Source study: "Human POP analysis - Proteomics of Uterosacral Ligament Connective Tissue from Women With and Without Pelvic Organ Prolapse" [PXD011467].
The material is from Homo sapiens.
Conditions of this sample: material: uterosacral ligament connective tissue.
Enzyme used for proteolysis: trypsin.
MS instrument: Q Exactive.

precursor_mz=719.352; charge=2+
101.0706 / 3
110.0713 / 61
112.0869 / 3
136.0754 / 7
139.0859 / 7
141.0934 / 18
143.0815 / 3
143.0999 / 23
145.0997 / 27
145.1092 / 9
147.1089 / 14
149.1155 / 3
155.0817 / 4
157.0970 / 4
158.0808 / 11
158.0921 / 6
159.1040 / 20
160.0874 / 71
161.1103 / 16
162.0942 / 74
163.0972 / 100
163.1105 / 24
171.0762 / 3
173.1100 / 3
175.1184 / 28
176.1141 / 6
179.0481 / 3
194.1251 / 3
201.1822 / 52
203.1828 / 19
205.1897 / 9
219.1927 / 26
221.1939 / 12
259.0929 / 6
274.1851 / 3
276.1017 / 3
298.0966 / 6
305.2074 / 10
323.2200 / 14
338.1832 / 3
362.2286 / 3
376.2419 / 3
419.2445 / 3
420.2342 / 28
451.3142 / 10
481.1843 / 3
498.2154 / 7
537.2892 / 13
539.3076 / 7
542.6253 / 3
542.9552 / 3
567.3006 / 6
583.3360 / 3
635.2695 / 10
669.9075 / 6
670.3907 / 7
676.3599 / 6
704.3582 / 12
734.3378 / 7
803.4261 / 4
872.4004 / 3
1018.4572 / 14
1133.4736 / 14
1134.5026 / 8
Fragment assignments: 110.0713 -> immonium H, 175.1184 -> y1, 420.2342 -> b1, 1018.4572 -> y7, 704.3582 -> b3, 635.2695 -> y4, 734.3378 -> y5, 136.0754 -> immonium Y, 539.3076 -> a2, 498.2154 -> y3, 158.0921 -> y1-NH3, 676.3599 -> a3, 567.3006 -> b2, 803.4261 -> b4, 481.1843 -> y3-NH3, 338.1832 -> y2, 112.0869 -> immonium R-NH3
Ranking: {"[iTRAQ8plex]-DFHVHC[Carbamidomethyl]YR": "99%"}
Elemental formula: C57[13C]7H92N19[15N]O16S | Bond coverage: 7 of 7 | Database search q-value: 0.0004 | Protein: Lipoma-preferred partner (LPP, Q93052) | Taxon: Homo sapiens | Precursor neutral mass: 1436.689 Da